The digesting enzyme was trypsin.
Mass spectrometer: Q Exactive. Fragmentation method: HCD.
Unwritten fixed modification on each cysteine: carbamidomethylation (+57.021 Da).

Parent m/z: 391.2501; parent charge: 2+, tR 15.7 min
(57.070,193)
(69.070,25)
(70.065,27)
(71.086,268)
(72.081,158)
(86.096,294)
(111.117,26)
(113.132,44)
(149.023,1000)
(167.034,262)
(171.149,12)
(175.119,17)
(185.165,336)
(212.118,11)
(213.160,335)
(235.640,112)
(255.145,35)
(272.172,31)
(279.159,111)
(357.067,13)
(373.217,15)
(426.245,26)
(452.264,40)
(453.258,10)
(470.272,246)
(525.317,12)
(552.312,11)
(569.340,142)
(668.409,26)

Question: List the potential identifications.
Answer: IVVPTPR
Probability correct: 99%

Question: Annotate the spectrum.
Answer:
ion	m/z
imm. P	70.065
imm. V	72.081
imm. L/I	86.096
y1	175.119
a2	185.165
b2	213.160
y4(2+)	235.640
y2-NH3	255.145
y2	272.172
y3	373.217
y4-H2O	452.264
y4	470.272
y5-NH3	552.312
y5	569.340
y6	668.409

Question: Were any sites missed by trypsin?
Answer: No, none.

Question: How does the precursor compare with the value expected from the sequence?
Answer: m/z (calc) = 391.2502; error = -0.2 ppm.